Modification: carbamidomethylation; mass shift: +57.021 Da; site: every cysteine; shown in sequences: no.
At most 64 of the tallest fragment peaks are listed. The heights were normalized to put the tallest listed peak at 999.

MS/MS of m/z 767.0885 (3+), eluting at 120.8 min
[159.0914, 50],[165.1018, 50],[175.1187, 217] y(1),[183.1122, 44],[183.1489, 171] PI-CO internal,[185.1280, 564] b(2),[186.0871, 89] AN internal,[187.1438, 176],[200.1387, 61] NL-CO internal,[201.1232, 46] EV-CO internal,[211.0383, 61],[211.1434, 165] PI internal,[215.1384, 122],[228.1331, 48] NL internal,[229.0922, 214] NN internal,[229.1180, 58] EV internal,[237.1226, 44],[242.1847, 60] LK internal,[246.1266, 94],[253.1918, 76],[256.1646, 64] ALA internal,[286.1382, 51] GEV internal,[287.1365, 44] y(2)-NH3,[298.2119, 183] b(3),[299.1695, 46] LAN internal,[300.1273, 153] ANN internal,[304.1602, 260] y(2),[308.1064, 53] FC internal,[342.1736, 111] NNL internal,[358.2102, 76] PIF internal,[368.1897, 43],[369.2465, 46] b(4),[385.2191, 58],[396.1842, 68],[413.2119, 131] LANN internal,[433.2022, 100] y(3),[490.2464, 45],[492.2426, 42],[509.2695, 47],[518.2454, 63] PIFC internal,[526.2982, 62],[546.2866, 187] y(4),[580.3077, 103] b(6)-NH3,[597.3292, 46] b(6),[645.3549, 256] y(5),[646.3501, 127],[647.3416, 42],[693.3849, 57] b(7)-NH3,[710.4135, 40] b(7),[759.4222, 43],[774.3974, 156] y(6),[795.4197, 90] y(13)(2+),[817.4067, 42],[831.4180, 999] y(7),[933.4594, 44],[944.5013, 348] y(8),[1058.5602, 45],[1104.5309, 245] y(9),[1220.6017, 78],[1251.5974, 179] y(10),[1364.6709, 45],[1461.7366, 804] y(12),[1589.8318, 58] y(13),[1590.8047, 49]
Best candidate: LALANNLKPIFCIGEVLEER
Reliability: firm, 99%
Elemental formula: C103H171N27O30S
Monoisotopic mass: 2298.2406 Da
Mass error: +1.3 ppm
Explained intensity: 81%
Bonds covered: 16 of 19
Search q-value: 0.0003
Stretches of unproven order: L1-A2, P9-I10

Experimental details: Experimental condition: organism: human gut metagenome; material: feces. The sample was digested using trypsin. Source instrument: Q Exactive HF.